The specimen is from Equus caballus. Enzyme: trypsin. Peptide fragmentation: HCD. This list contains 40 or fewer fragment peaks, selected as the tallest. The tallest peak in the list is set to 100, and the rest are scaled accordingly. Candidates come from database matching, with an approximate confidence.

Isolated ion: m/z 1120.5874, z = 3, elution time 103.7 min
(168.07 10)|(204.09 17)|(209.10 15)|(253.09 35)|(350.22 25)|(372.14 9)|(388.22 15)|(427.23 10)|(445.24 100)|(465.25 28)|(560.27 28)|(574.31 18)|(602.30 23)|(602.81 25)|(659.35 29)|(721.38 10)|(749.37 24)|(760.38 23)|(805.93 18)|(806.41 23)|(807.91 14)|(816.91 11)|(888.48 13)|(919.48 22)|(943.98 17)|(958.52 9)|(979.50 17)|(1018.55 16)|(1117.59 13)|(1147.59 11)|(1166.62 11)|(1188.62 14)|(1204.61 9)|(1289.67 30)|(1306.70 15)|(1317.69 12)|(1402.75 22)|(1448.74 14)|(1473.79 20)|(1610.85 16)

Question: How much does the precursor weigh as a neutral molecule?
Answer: By the relation M = (m/z − 1.00728) × 3, M is 3358.740 Da.

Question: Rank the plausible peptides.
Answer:
- VIHDHFGIVEGLMTTVHAITATQKTVDGPSGK, near certain

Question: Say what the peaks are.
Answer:
209.10  int. HA
253.09  int. HD
350.22  b3
388.22  y4
427.23  y5-H2O
445.24  y5
465.25  b4
560.27  y6
574.31  a5
602.30  b5
602.81  b11^2
721.38  a6
749.37  b6
760.38  y8
805.93  y16^2
816.91  b15-H2O^2
888.48  y9
919.48  b8
943.98  b17^2
979.50  b18^2
1018.55  b9
1117.59  y11
1147.59  b10
1188.62  y12
1204.61  b11
1289.67  y13
1317.69  b12
1402.75  y14
1448.74  b13
1473.79  y15
1610.85  y16

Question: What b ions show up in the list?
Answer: b3, b4, b5, b6, b8, b9, b10, b11, b12, b13, b17 and b18.